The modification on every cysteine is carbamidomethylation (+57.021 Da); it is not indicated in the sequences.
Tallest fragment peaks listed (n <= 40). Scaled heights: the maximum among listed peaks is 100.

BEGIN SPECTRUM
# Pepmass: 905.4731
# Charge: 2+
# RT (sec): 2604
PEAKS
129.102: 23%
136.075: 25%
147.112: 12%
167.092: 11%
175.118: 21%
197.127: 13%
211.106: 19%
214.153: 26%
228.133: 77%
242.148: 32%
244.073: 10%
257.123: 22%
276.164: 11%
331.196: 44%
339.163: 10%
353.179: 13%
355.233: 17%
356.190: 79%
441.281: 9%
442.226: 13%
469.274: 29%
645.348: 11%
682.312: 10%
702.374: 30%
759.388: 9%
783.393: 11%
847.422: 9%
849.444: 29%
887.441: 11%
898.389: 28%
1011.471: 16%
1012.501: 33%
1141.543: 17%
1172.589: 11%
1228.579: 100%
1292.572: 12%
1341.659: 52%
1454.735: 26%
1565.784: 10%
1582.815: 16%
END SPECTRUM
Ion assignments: y1-H2O at 129.102 | imm(Y) at 136.075 | y1 at 147.112 | b2-NH3 at 211.106 | internal-QL-CO at 214.153 | b2 at 228.133 | internal-QL at 242.148 | internal-QQ at 257.123 | y3 at 331.196 | b3-NH3 at 339.163 | internal-QLI at 355.233 | b3 at 356.190 | a4 at 441.281 | y4-H2O at 442.226 | b4 at 469.274 | y6 at 645.348 | y7 at 702.374 | y14-NH3++ at 783.393 | y15-NH3++ at 847.422 | y8 at 849.444 | y9 at 1012.501 | y10 at 1141.543 | y11 at 1228.579 | y12 at 1341.659 | y13 at 1454.735 | y14-NH3 at 1565.784 | y14 at 1582.815
Candidates, best first: {"VQQLISEYFGGKEPSK": "very high"}
Mods: none; Chemical formula: C82H128N20O26; Theoretical neutral mass: 1808.9309 Da; Mass error: +0.4 ppm; Backbone bonds with an ion: 11 of 15; Observed mass: 1808.932 Da

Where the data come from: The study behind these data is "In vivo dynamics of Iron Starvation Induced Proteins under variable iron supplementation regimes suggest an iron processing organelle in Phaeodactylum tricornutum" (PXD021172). The sample was obtained from Phaeodactylum tricornutum. Sample details: material: cells. The enzyme used for digestion was trypsin. The peptides were measured on Q Exactive Plus.